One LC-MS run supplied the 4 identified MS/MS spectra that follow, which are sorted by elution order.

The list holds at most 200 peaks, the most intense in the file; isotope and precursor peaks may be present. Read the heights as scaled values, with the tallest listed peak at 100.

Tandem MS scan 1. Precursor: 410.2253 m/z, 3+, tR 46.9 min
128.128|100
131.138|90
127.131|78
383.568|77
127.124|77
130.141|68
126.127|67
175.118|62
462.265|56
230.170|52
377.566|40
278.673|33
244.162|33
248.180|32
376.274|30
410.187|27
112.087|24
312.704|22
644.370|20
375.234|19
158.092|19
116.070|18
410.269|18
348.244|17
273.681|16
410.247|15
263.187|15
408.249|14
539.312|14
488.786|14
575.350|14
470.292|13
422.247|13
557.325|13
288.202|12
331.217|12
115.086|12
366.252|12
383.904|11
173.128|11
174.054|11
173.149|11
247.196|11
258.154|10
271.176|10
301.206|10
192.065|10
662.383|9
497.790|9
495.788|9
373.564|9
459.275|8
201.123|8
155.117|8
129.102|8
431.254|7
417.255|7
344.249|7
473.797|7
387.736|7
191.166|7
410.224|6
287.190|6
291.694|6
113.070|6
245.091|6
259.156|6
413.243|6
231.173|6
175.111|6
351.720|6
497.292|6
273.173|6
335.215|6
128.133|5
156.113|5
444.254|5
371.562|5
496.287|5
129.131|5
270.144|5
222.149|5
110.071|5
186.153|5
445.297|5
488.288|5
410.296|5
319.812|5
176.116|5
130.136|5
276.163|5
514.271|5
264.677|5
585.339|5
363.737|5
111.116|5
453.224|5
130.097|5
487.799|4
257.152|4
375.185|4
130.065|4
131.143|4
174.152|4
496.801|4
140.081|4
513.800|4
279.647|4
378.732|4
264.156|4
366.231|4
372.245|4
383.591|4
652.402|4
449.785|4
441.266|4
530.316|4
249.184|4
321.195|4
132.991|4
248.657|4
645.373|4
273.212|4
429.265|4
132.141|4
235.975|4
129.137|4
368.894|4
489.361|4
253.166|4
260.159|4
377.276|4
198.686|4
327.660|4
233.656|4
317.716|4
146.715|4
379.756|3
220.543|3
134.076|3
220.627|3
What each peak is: 175.118 -> y1, 288.202 -> y2, 375.234 -> y3, 462.265 -> y4, 575.350 -> y5, 331.217 -> b1, 244.162 -> b2++, 327.660 -> b3++, 158.092 -> y1-NH3, 271.176 -> y2-NH3, 444.254 -> y4-H2O, 644.370 -> y6-H3PO4, 470.292 -> b2-NH3, 278.673 -> b3-H3PO4++, 335.215 -> b4-H3PO4++, 378.732 -> b5-H3PO4++, 422.247 -> b6-H3PO4++, 377.566 -> precursor-H3PO4+++, 410.224 -> precursor+++, 112.087 -> imm(R-NH3), 230.170 -> tag ion, 126.127 -> reporter ion, 127.124 -> reporter ion, 127.131 -> reporter ion, 128.128 -> reporter ion, 128.133 -> reporter ion, 129.131 -> reporter ion, 129.137 -> reporter ion, 130.136 -> reporter ion, 130.141 -> reporter ion, 131.138 -> reporter ion, 131.143 -> reporter ion, 132.141 -> reporter ion iso1, 231.173 -> tag ion iso1, 645.373 -> y6-H3PO4 iso1
Match: [TMT6plex]-TRS[Phospho]LSSLR
How sure: 99%
Other contenders: none in contention
Formula: C45[13C]4H91N15[15N]O18P; Backbone bonds with an ion: 7 of 7; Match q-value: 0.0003

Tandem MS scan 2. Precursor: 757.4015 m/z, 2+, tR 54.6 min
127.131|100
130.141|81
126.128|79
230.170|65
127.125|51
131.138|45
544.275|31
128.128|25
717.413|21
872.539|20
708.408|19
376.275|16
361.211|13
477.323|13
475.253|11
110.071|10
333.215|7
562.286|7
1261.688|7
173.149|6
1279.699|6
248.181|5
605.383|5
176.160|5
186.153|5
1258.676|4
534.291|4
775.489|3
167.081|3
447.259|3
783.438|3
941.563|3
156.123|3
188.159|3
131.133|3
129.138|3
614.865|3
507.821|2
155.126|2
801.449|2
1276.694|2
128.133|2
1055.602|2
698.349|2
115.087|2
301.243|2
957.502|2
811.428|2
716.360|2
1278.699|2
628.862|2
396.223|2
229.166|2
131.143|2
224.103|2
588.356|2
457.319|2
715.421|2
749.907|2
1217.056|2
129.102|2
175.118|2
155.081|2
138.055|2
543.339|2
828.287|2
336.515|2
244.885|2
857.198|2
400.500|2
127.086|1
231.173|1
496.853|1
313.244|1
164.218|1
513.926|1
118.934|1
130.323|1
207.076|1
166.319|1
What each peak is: 376.275 -> y1, 477.323 -> y2, 605.383 -> y3, 775.489 -> y5, 872.539 -> y6, 361.211 -> b1, 475.253 -> b2, 588.356 -> y3-NH3, 941.563 -> y7-H3PO4, 1055.602 -> y8-H3PO4, 544.275 -> b3-H3PO4, 698.349 -> b5-H3PO4, 811.428 -> b6-H3PO4, 333.215 -> a1, 447.259 -> a2, 708.408 -> precursor-H3PO4++, 127.086 -> int. PG-CO, 155.081 -> int. PG, 396.223 -> int. PGLQ, 230.170 -> tag ion, 126.128 -> reporter ion, 127.125 -> reporter ion, 127.131 -> reporter ion, 128.128 -> reporter ion, 128.133 -> reporter ion, 129.138 -> reporter ion, 130.141 -> reporter ion, 131.133 -> reporter ion, 131.138 -> reporter ion, 131.143 -> reporter ion, 231.173 -> tag ion iso1
Match: [TMT6plex]-MNS[Phospho]PGLQTK[TMT6plex]
How sure: 90%
Other contenders: none in contention
Formula: C56[13C]8H111N14[15N]2O21PS; Backbone bonds with an ion: 7 of 8; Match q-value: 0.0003

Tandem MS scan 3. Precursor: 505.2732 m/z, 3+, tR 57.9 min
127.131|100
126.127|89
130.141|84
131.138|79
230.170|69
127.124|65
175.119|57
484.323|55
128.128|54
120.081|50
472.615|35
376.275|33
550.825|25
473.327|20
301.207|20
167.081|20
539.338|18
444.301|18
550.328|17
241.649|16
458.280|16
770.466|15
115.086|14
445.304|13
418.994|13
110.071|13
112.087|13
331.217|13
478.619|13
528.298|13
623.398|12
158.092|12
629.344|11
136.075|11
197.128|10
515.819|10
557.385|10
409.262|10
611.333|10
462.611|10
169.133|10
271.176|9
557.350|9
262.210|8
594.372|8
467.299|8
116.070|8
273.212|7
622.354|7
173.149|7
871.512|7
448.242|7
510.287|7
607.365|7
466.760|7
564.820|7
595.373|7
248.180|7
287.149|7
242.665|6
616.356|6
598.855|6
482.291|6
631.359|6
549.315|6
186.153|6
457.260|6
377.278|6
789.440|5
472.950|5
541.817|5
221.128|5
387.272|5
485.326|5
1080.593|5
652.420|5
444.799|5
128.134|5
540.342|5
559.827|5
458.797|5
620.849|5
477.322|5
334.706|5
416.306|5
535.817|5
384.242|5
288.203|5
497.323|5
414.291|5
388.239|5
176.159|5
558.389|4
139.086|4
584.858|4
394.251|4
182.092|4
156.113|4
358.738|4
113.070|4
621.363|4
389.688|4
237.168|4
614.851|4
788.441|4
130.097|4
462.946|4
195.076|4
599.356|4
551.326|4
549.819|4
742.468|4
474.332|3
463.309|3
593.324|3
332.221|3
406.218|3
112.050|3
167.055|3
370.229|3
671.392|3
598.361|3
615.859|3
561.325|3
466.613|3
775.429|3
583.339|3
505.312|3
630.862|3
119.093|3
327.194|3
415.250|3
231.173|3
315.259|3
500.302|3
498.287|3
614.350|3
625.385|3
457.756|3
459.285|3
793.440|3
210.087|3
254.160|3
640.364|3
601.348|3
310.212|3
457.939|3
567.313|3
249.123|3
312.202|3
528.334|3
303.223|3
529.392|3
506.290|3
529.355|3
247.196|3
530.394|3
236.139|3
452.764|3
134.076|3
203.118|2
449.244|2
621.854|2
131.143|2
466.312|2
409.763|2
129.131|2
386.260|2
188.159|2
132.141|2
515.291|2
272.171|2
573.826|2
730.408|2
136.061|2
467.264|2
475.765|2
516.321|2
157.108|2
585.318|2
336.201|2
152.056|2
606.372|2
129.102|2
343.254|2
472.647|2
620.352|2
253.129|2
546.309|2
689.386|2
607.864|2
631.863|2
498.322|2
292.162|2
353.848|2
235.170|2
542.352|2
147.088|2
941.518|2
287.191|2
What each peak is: 175.119 -> y1, 288.203 -> y2, 387.272 -> y3, 484.323 -> y4, 242.665 -> y4++, 394.251 -> y6++, 301.207 -> b1, 388.239 -> b2, 157.108 -> y1-H2O, 158.092 -> y1-NH3, 271.176 -> y2-NH3, 466.312 -> y4-H2O, 467.299 -> y4-NH3, 623.398 -> y5-NH3, 312.202 -> y5-NH3++, 770.466 -> y6-NH3, 871.512 -> y7-NH3, 370.229 -> b2-H2O, 457.260 -> b3-H3PO4, 528.298 -> b4-H3PO4, 629.344 -> b5-H3PO4, 466.760 -> b7-H3PO4++, 515.291 -> b8-H3PO4++, 564.820 -> b9-H3PO4++, 621.363 -> b10-H3PO4++, 273.212 -> a1, 472.615 -> precursor-H3PO4+++, 310.212 -> int. PVI, 112.087 -> imm(R-NH3), 120.081 -> imm(F), 230.170 -> tag ion, 126.127 -> reporter ion, 127.124 -> reporter ion, 127.131 -> reporter ion, 128.128 -> reporter ion, 128.134 -> reporter ion, 129.131 -> reporter ion, 130.141 -> reporter ion, 131.138 -> reporter ion, 131.143 -> reporter ion, 132.141 -> reporter ion iso1, 231.173 -> tag ion iso1, 467.264 -> b7-H3PO4++ iso1, 472.950 -> precursor-H3PO4+++ iso1, 485.326 -> y4 iso1
Match: [TMT6plex]-ASS[Phospho]ATFRPVIR
How sure: 85%
Other contenders: [TMT6plex]-AS[Phospho]SATFRPVIR, 10%
Formula: C61[13C]4H110N18[15N]O20P; Backbone bonds with an ion: 7 of 10; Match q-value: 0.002

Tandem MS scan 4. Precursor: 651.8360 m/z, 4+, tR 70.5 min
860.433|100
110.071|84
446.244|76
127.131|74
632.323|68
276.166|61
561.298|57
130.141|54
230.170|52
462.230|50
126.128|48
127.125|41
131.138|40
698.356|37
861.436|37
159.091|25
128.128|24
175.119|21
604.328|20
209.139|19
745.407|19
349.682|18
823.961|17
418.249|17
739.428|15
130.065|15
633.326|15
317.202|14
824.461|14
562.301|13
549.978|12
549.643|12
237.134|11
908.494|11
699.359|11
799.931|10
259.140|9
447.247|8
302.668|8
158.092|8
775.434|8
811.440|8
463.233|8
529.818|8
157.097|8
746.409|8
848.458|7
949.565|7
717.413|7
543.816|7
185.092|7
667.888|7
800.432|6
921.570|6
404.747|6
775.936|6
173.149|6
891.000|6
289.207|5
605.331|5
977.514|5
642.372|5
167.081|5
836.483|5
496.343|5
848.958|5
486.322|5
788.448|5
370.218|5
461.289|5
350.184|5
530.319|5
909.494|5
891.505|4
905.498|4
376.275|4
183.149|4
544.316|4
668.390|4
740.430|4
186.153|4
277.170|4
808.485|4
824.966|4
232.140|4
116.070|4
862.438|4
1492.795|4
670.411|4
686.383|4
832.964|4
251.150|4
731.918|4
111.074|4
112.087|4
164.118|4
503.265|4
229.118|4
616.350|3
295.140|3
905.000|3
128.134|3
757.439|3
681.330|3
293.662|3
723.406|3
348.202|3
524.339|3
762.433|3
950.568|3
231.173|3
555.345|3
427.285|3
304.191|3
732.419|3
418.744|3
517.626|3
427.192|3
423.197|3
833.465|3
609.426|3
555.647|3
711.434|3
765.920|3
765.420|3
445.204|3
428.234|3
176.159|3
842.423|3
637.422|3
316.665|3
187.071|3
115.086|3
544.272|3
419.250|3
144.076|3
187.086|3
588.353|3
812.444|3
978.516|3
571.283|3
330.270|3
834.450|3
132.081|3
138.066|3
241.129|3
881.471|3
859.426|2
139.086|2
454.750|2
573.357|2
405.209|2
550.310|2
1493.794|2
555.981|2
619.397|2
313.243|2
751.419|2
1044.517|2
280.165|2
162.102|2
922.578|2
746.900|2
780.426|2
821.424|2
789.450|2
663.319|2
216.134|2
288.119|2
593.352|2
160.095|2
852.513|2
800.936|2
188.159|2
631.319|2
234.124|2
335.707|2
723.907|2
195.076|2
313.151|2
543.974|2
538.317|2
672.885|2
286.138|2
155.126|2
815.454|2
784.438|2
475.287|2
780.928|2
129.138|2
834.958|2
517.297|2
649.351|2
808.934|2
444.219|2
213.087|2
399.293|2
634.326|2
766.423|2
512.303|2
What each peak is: 175.119 -> y1, 276.166 -> y2, 405.209 -> y3, 462.230 -> y4, 561.298 -> y5, 698.356 -> y6, 349.682 -> y6++, 811.440 -> y7, 908.494 -> y8, 454.750 -> y8++, 317.202 -> b1, 446.244 -> b2, 632.323 -> b3, 745.407 -> b4, 860.433 -> b5, 1044.517 -> b7, 765.420 -> b9++, 158.092 -> y1-NH3, 259.140 -> y2-NH3, 444.219 -> y4-H2O, 445.204 -> y4-NH3, 544.272 -> y5-NH3, 681.330 -> y6-NH3, 977.514 -> y9-H3PO4, 667.888 -> y10-H3PO4++, 731.918 -> y11-H3PO4++, 775.434 -> y12-H3PO4++, 823.961 -> y13-H3PO4++, 881.471 -> y14-H3PO4++, 428.234 -> b2-H2O, 842.423 -> b5-H2O, 799.931 -> b10-H3PO4++, 848.458 -> b11-H3PO4++, 905.000 -> b12-H3PO4++, 289.207 -> a1, 418.249 -> a2, 604.328 -> a3, 717.413 -> a4, 157.097 -> int. VG, 167.081 -> int. PS-H2O, 185.092 -> int. PS, 187.071 -> int. GE, 209.139 -> int. HV-CO, 213.087 -> int. DP, 229.118 -> int. LD, 237.134 -> int. HV, 251.150 -> int. LH, 286.138 -> int. VGE, 288.119 -> int. GET, 295.140 -> int. PSQ-H2O, 313.151 -> int. PSQ, 348.202 -> int. PLH, 423.197 -> int. HVGE, 486.322 -> int. QK[TMT6plex], 555.345 -> int. SQK[TMT6plex]-H2O, 573.357 -> int. SQK[TMT6plex], 670.411 -> int. PSQK[TMT6plex], 110.071 -> imm(H), 112.087 -> imm(R-NH3), 159.091 -> imm(W), 230.170 -> tag ion, 126.128 -> reporter ion, 127.125 -> reporter ion, 127.131 -> reporter ion, 128.128 -> reporter ion, 128.134 -> reporter ion, 129.138 -> reporter ion, 130.141 -> reporter ion, 131.138 -> reporter ion, 111.074 -> imm(H) iso1, 160.095 -> imm(W) iso1, 231.173 -> tag ion iso1, 277.170 -> y2 iso1, 350.184 -> y6++ iso1, 419.250 -> a2 iso1, 447.247 -> b2 iso1, 463.233 -> y4 iso1, 562.301 -> y5 iso1, 605.331 -> a3 iso1, 633.326 -> b3 iso1, 634.326 -> b3 iso2, 668.390 -> y10-H3PO4++ iso1, 699.359 -> y6 iso1, 732.419 -> y11-H3PO4++ iso1, 746.409 -> b4 iso1, 765.920 -> b9++ iso1, 766.423 -> b9++ iso2, 775.936 -> y12-H3PO4++ iso1, 800.432 -> b10-H3PO4++ iso1, 800.936 -> b10-H3PO4++ iso2, 812.444 -> y7 iso1, 824.461 -> y13-H3PO4++ iso1, 824.966 -> y13-H3PO4++ iso2, 848.958 -> b11-H3PO4++ iso1, 861.436 -> b5 iso1, 862.438 -> b5 iso2, 905.498 -> b12-H3PO4++ iso1, 909.494 -> y8 iso1, 978.516 -> y9-H3PO4 iso1
Match: [TMT6plex]-SEWLDPSQK[TMT6plex]S[Phospho]PLHVGETR
How sure: 99%
Other contenders: none in contention
Formula: C106[13C]8H181N28[15N]2O37P; Backbone bonds with an ion: 15 of 17; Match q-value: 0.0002

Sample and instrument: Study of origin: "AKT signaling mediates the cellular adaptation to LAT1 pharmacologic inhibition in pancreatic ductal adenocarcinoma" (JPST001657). The sample was obtained from Homo sapiens. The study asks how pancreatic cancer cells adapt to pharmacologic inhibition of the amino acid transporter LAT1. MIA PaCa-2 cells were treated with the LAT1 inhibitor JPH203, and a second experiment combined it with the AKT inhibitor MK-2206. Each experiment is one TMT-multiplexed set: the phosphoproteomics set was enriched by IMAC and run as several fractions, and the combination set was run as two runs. Cell lysates digested, labelled with tandem mass tags, phosphopeptides enriched by immobilized metal affinity chromatography (stepwise elution fractions); LC-MS/MS on a Q Exactive with MS2-based TMT quantitation. Digestion: trypsin. Measurements were performed with Q Exactive as the instrument.